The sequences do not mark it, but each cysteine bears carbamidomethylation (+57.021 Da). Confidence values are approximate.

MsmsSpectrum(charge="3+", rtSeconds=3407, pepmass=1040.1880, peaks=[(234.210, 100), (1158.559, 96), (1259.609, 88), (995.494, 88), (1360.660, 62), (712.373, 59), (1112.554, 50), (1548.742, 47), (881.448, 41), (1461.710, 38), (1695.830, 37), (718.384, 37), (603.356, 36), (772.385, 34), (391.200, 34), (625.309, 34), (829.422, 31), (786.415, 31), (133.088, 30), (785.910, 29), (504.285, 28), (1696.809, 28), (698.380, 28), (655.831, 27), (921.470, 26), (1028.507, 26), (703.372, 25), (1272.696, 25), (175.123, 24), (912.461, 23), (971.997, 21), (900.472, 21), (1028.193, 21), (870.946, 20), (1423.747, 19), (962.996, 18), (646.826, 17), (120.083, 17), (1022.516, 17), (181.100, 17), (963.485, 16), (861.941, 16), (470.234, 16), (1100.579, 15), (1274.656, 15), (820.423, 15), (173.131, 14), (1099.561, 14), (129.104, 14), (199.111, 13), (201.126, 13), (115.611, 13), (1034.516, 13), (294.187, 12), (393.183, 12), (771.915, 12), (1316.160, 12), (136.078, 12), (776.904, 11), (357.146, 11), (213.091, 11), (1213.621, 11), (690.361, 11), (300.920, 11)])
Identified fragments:
175.123  y1 +R
391.200  y3 +SE
504.285  y4 +L
603.356  y5 +V
718.384  y6 +D
881.448  y7 +Y
995.494  y8 +N
1158.559  y9 +Y
1259.609  y10 +T
1360.660  y11 +T
1461.710  y12 +T
1548.742  y13 +S
1316.160  y22 2+
625.309  b6
900.472  b8 +FK
1112.554  b10 +PD
655.831  b12 2+ +PT
1423.747  b13 +I
712.373  b13 2+
785.910  b14 2+ +F
829.422  b15 2+ +S
357.146  b4-H2O
470.234  b5-H2O
646.826  b12-H2O 2+
703.372  b13-H2O 2+
776.904  b14-H2O 2+
820.423  b15-H2O 2+
870.946  b16-H2O 2+
921.470  b17-H2O 2+
971.997  b18-H2O 2+
1034.516  p-NH3 3+
173.131  int. LS-CO
181.100  int. PT-H2O
199.111  int. PT
201.126  int. LS
213.091  int. PD
120.083  imm F
136.078  imm Y
786.415  b14 2+ 13C
Top hit: N(deam)GTTLHFKPDPTIFSTTTYNYDVLSER
Confidence: highly likely
Calculated mass: 3117.4931 Da
Error: +15.7 ppm
Share of listed intensity explained: 68%
Bond coverage: 18 of 26
Order taken from the database: N1-L5, F7-K8, P9-D10, P11-T12, S25-E26

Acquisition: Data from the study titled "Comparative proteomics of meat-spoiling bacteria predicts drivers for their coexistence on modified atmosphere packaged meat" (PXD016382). Conditions of this sample: material: bacterial cells; medium: meat simulation medium; time: exponential growth phase. Digestion was done with trypsin. For these measurements the instrument was Q Exactive HF-X and fragmentation was done by HCD.